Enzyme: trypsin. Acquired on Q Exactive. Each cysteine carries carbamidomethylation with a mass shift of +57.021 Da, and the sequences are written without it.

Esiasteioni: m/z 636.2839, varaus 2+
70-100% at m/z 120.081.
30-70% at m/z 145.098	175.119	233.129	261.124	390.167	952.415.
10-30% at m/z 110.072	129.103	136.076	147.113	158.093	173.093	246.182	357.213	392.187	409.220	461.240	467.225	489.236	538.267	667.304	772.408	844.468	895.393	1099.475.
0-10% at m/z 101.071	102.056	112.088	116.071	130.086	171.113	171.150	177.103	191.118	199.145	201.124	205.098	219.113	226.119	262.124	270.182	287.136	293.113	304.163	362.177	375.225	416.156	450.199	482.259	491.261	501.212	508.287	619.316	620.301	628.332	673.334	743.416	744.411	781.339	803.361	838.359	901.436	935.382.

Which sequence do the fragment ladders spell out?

The 2+ precursor ion, m/z 636.2839, has neutral mass 1270.553 Da.

y ladder, starting at 19.018 for water plus a proton, read from the C-terminus:
y1 175.119: +156.101 = R
y2 304.163: +129.044 = E
y3 467.225: +163.062 = Y
y4 538.267: +71.042 = A
y5 667.304: +129.037 = E
y6 781.339: +114.035 = N
y7 838.359: +57.020 = G
y8 895.393: +57.034 = G
y9 952.415: +57.022 = G
y10 1099.475: +147.060 = F
From the final y ion to the whole peptide (MH+): 172.09 = a mass that would fit A + T

That gives [172.09 Da]FGGGNEAYER; these steps do not settle the rest.

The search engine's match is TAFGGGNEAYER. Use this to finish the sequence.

172.09 = TA (calculated 172.085)
Whole peptide: calculated 1270.558 Da, measured 1270.553.

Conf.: almost certain
Identified fragments: 102.056 -> E immonium, 112.088 -> R-NH3 immonium, 120.081 -> F immonium, 136.076 -> Y immonium, 145.098 -> a2, 158.093 -> y1-NH3, 173.093 -> b2, 175.119 -> y1, 177.103 -> int(FG-CO), 191.118 -> int(AF-CO), 205.098 -> int(FG), 219.113 -> int(AF), 287.136 -> y2-NH3, 293.113 -> int(YE), 304.163 -> y2, 450.199 -> y3-NH3, 467.225 -> y3, 538.267 -> y4, 667.304 -> y5, 781.339 -> y6, 838.359 -> y7, 895.393 -> y8, 935.382 -> y9-NH3, 952.415 -> y9, 1099.475 -> y10